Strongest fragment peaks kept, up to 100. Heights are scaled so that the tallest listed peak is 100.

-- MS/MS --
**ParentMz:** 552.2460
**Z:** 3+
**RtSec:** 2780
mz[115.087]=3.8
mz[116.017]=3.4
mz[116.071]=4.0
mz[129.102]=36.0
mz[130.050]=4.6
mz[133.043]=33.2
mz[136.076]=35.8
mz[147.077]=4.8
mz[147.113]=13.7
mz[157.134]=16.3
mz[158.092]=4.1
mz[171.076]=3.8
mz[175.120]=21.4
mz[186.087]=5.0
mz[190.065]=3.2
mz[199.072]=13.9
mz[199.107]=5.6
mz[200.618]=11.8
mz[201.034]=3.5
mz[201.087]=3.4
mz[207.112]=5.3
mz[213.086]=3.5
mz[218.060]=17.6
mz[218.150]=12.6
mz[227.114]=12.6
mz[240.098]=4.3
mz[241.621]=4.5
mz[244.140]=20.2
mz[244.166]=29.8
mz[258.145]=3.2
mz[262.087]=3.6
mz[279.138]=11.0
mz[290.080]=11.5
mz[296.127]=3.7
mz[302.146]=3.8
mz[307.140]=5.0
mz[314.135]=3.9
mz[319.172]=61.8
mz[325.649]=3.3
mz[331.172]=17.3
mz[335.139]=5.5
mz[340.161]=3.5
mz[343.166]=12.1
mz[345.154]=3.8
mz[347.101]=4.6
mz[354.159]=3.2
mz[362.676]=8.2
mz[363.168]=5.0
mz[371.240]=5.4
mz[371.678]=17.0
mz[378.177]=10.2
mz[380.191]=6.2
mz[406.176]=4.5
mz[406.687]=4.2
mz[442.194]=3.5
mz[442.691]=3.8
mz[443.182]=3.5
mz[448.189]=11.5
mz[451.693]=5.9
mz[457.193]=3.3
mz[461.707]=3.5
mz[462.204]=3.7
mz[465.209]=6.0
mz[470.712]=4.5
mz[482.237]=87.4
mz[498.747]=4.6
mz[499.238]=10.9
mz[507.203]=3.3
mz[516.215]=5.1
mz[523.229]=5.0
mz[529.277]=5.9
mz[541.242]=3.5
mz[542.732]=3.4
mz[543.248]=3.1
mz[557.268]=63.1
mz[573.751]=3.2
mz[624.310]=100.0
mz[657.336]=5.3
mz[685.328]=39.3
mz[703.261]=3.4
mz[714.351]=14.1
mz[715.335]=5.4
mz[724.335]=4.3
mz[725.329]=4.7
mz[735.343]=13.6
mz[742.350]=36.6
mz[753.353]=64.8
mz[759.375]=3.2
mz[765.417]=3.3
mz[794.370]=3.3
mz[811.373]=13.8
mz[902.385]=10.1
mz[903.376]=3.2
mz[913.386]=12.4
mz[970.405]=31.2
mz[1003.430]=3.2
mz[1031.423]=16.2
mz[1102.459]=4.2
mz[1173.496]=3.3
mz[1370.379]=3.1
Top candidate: SRSPEQGC[Carbamidomethyl]EAAYGSR
Estimated confidence: 99%
Calculated mass: 1653.7165 Da
Matched intensity: 73%
Cleavages seen: 11 of 14
Species: Nematostella vectensis
Precursor neutral mass: 1653.716 Da
Order not shown by the fragments: S1-R2, P4-E5, G13-S14
Ion assignments: y1+ 175.120; y3+ 319.172; y4+ 482.237; y4++ 241.621; y6+ 624.310; y7+ 753.353; y8+ 913.386; y8++ 457.193; y9+ 970.405; y12+++ 442.194; b2+ 244.140; b3+ 331.172; b5+ 557.268; b5++ 279.138; b6+ 685.328; b6++ 343.166; b7+ 742.350; b7++ 371.678; b8+ 902.385; b8++ 451.693; b9+ 1031.423; b9++ 516.215; b10+ 1102.459; b11+ 1173.496; y1-NH3+ 158.092; y3-NH3+ 302.146; y4-NH3+ 465.209; y7-H2O+ 735.343; y8-H2O++ 448.189; b2-NH3+ 227.114; b7-H2O+ 724.335; b7-NH3+ 725.329; b7-H2O++ 362.676; b7-NH3++ 363.168; b8-H2O++ 442.691; b8-NH3++ 443.182; b10-H2O++ 542.732; a5+ 529.277; a6+ 657.336; a7+ 714.351; a9+ 1003.430; QG internal 186.087; GC[Carbamidomethyl]-CO internal 190.065; EA internal 201.087; GC[Carbamidomethyl] internal 218.060; C[Carbamidomethyl]E-CO internal 262.087; C[Carbamidomethyl]E internal 290.080; SPE-H2O internal 296.127; SPE internal 314.135; GC[Carbamidomethyl]E internal 347.101; immonium C(cam) 133.043; immonium Y 136.076

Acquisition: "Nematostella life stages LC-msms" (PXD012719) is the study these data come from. In terms of species, the sample is from Nematostella vectensis. Enzyme used for proteolysis: trypsin. Measured on Q Exactive (HCD).